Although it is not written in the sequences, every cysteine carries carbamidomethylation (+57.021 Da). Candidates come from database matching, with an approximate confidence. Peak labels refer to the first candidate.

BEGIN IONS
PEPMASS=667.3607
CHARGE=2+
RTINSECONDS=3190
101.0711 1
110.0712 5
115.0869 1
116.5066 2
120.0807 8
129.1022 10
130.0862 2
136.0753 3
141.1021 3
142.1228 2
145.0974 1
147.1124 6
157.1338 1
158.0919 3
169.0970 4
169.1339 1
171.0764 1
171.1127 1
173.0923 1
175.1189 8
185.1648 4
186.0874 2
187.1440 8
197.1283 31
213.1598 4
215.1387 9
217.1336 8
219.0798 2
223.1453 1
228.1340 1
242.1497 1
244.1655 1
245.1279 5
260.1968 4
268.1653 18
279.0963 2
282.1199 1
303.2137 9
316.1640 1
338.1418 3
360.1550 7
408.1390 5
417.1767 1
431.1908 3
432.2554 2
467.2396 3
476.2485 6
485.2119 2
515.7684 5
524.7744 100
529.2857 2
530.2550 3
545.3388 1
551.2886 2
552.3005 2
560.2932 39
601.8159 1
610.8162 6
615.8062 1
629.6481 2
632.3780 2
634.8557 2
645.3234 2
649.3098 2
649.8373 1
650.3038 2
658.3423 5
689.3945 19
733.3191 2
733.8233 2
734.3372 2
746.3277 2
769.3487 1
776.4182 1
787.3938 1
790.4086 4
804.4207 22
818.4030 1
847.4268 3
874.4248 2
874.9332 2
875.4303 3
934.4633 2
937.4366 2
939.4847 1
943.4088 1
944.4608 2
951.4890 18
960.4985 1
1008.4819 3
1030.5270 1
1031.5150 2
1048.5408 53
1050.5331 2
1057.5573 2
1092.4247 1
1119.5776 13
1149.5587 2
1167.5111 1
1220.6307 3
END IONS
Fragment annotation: {"F immonium": 120.08, "internal-AP-CO": 141.10, "internal-TA-CO": 145.10, "y1-NH3": 158.09, "internal-AP": 169.10, "internal-TA": 173.09, "y1": 175.12, "a2": 187.14, "b2-H2O": 197.13, "b2": 215.14, "internal-PF-CO": 217.13, "internal-PF": 245.13, "b3-H2O": 268.17, "y2": 303.21, "internal-APF": 316.16, "internal-PFD": 360.16, "internal-PFDG": 417.18, "internal-APFD": 431.19, "y3": 432.26, "y8-H2O 2+": 467.24, "y8 2+": 476.25, "y9-H2O 2+": 515.77, "y9 2+": 524.77, "y4": 545.34, "y10-H2O 2+": 551.29, "y10 2+": 560.29, "y11-H2O 2+": 601.82, "y11 2+": 610.82, "y5": 632.38, "b6": 645.32, "y6": 689.39, "y7-NH3": 787.39, "y7": 804.42, "y8-NH3": 934.46, "y8": 951.49, "y9-H2O": 1030.53, "y9": 1048.54, "y10": 1119.58, "y11": 1220.63}
Rank 1: LTAPFDGSIEKR
How sure: 99%
Next best: nothing close
Mods: none; Chemical formula: C59H96N16O19; Intensity explained: 76%; Precursor neutral mass: 1332.707 Da; Residues whose order the peaks leave open: none
Probable co-eluting peptide: NATNSGFLPEER (2+), giving b2 186.09, y4 530.26, y6 790.41, y7 847.43, y10 1149.56

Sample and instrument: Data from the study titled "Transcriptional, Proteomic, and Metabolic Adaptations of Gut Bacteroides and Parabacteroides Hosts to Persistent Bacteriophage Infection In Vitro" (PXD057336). Digestion of the proteins employed trypsin. Data were collected with HCD fragmentation on Orbitrap Exploris 480.